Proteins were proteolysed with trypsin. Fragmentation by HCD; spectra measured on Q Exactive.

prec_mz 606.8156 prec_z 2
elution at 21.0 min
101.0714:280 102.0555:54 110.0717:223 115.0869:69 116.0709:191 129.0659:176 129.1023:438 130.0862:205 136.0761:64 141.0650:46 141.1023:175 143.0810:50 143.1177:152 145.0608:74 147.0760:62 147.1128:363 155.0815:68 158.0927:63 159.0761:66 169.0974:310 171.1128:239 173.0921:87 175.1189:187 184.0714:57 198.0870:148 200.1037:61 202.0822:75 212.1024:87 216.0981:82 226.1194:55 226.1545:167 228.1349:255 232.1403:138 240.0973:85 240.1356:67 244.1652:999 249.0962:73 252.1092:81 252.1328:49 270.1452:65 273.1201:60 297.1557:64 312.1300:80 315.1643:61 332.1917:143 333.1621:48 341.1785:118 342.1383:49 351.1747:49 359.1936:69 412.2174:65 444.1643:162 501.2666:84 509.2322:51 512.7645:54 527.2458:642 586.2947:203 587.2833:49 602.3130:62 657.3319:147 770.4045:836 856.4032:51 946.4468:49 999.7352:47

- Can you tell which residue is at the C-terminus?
  That is lysine (K).

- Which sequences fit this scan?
  LGGSQPATAADPK
ID confidence: 99%

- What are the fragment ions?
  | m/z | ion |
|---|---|
| 147.1128 | y1 |
| 244.1652 | y2 |
| 359.1936 | y3 |
| 501.2666 | y5 |
| 602.3130 | y6 |
| 770.4045 | y8 |
| 171.1128 | b2 |
| 228.1349 | b3 |
| 315.1643 | b4 |
| 129.1023 | y1-H2O |
| 130.0862 | y1-NH3 |
| 226.1545 | y2-H2O |
| 341.1785 | y3-H2O |
| 412.2174 | y4-H2O |
| 297.1557 | b4-H2O |
| 143.1177 | a2 |
| 184.0714 | int GGS-H2O |
| 202.0822 | int GGS |
| 252.1328 | int PAT-H2O |
| 270.1452 | int PAT |
| 273.1201 | int GSQ |
| 527.2458 | int PATAAD |
| 101.0714 | imm Q |

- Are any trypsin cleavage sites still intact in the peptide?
  Zero missed sites.

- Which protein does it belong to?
  WLM domain-containing protein (D9Q98_010218, A0A9D4TJS7), residues 143 to 155.

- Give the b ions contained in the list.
  b2, b3 and b4.